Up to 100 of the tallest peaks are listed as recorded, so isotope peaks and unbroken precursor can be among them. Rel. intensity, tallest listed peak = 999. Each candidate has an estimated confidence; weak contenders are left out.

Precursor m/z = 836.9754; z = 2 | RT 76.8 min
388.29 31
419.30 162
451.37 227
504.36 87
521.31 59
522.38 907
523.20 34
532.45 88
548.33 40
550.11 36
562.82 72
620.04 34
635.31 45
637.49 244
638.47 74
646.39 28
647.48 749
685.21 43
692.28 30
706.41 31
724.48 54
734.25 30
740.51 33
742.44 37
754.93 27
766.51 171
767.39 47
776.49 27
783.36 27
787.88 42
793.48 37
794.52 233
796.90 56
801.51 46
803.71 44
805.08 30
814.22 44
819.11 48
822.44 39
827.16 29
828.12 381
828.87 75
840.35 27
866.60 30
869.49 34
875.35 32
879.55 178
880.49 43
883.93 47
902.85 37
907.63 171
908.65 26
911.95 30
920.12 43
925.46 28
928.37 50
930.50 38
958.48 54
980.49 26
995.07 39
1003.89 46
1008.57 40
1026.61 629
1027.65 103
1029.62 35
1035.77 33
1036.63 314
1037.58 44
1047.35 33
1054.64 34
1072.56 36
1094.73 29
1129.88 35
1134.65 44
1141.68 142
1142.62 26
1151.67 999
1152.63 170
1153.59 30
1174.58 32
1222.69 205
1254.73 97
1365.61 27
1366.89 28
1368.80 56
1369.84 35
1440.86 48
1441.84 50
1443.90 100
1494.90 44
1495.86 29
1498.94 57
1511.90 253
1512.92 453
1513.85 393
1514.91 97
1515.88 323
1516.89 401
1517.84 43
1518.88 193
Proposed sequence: [+304.2071]-NLDFLEDAK[+304.2071]
How sure: near certain
PTMs: a TMTpro tag on the N-terminus and a TMTpro tag on K9; Monoisotopic mass: 1671.9329 Da; Bonds covered: 8 of 8; Organism: Drosophila melanogaster; Neutral mass: 1671.936 Da; Stretches of unproven order: none
Peak labels:
419.30,b1
451.37,y1
504.36,a2 or y2-H2O
522.38,y2
523.20,y2 M+1
532.45,b2
637.49,y3
638.47,y3 M+1
647.48,b3
766.51,y4
767.39,y4 M+1
776.49,b4-H2O
794.52,b4
828.12,p-H2O(2+)
879.55,y5
880.49,y5 M+1
907.63,b5
908.65,b5 M+1
1026.61,y6
1027.65,y6 M+1
1036.63,b6
1037.58,b6 M+1
1134.65,b7-NH3
1141.68,y7
1142.62,y7 M+1
1151.67,b7
1152.63,b7 M+1
1222.69,b8
1254.73,y8

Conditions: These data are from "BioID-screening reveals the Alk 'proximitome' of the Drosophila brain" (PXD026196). The sample derives from Drosophila melanogaster. The sample: material: larval brain; extract: streptavidin pull-down of biotinylated proteins. Digestion: trypsin. Note that the data were acquired on Orbitrap Fusion Lumos with CID fragmentation. Expect fragment mass errors of up to 0.5 m/z.